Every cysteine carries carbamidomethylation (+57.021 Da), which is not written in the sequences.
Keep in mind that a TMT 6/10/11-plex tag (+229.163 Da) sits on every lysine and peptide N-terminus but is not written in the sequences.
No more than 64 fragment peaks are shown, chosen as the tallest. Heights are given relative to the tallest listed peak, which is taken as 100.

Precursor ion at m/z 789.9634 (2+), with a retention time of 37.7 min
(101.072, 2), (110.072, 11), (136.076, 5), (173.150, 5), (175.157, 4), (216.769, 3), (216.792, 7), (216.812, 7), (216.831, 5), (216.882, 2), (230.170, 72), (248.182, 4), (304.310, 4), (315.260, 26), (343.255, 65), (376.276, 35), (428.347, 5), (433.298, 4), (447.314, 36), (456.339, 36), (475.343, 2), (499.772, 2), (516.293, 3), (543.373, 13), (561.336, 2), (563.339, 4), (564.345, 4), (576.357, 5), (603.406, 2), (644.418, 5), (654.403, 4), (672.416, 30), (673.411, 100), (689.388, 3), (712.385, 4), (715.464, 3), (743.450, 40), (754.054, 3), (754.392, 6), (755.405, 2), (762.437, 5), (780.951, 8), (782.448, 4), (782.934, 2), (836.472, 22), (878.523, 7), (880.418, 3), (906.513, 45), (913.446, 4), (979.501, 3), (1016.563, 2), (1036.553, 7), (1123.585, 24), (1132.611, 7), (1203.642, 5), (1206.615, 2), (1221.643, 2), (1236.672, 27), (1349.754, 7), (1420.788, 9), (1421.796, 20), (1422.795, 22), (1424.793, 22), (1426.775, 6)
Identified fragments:
  136.076 immonium Y
  230.170 intact tag
  315.260 a1
  343.255 b1
  376.276 y1
  428.347 a2
  447.314 y2
  456.339 b2
  543.373 b3
  576.357 y3
  644.418 a4
  654.403 b4-18
  672.416 b4
  673.411 y4
  743.450 b5
  780.951 precursor-18^2
  836.472 y5
  878.523 a6
  906.513 b6
  1036.553 y7
  1123.585 y8
  1132.611 b8
  1203.642 b9
  1236.672 y9
Match: IISQ[Deamidated]AYPEAK, near certain
PTMs: deamidation on Q4; Formula: C67[13C]8H121N13[15N]2O21

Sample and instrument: The origin of the sample is Rattus norvegicus. Sample conditions: material: adenohypophysis; multiplexed conditions: negative control and GnRH (gonadorelin) treated. Digestion: trypsin. Mass spectrometer Q Exactive HF, fragmentation HCD.